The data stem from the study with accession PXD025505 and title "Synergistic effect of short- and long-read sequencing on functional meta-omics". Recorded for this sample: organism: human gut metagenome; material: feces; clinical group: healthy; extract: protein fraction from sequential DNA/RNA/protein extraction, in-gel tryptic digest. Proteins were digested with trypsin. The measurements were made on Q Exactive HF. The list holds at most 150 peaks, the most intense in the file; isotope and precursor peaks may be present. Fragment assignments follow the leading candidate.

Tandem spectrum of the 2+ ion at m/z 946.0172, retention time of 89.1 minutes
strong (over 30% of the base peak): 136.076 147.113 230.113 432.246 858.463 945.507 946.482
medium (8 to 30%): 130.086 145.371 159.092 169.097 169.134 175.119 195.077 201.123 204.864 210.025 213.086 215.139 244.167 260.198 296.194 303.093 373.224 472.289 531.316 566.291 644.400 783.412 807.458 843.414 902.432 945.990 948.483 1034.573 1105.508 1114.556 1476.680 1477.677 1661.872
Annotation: y1 147.113, y2 260.198, y4 432.246, y5 531.316, y6 644.400, y7 807.458, y9 1034.573, b2 230.113, y1-NH3 130.086, b2-NH3 213.086, TL internal 215.139, immonium Y 136.076
Assignment: TQGTLENLNIYLVGDLK
Posterior probability: 0.99
Other possibilities: none close
Mods: none
Calculated monoisotopic mass: 1890.0098 Da
Error: +5.3 ppm
Share of listed intensity explained: 37%
Bond coverage: 8 of 16
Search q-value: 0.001
Precursor neutral mass: 1890.020 Da
Order not fixed by the main ion series: T1-Q2, G3-L8, N9-I10, G14-D15